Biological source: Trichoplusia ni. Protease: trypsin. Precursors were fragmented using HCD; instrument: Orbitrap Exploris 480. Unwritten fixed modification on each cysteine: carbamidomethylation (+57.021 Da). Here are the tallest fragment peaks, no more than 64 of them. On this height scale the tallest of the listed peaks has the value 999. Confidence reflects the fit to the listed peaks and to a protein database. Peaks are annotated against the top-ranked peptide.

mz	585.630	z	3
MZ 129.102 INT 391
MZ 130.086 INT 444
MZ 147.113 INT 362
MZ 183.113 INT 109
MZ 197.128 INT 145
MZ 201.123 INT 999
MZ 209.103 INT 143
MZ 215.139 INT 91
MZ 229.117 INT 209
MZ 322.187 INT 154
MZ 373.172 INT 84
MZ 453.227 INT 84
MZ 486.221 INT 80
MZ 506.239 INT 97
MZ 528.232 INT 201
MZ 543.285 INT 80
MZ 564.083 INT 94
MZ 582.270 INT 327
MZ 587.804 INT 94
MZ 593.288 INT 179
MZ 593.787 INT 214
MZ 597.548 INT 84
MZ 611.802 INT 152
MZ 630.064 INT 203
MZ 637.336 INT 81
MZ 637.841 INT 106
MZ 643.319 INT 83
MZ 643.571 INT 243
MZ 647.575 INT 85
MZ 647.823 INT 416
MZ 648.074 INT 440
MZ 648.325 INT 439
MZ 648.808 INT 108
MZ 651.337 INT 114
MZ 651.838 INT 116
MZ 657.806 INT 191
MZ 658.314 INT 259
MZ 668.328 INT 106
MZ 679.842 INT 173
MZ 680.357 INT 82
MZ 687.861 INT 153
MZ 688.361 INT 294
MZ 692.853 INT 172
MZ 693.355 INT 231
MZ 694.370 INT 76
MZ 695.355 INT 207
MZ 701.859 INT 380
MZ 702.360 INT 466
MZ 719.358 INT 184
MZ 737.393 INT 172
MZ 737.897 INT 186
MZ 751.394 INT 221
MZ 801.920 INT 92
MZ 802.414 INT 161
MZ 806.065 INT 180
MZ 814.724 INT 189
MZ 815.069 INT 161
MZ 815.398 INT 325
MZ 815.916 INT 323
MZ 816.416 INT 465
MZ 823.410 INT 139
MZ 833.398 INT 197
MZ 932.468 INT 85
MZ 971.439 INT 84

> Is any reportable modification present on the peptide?
No, nothing to report.

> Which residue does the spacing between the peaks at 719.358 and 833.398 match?
The separation is 114.040, consistent with asparagine (N) at residue mass 114.043.

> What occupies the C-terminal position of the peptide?
K, that is, lysine.

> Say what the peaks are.
129.10: y1-H2O, 130.09: y1-NH3, 147.11: y1, 209.10: b2, 322.19: b3, 373.17: y3-H2O, 453.23: b4, 582.27: b5, 643.32: y12-NH3²⁺, 695.36: b6, 719.36: y7, 823.41: b7, 833.40: y8, 932.47: y9

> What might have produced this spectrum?
AHIMEIQVNGGTIEDK
Reliability: 99%
Close rivals: none

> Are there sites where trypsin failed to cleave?
Missed sites: 0.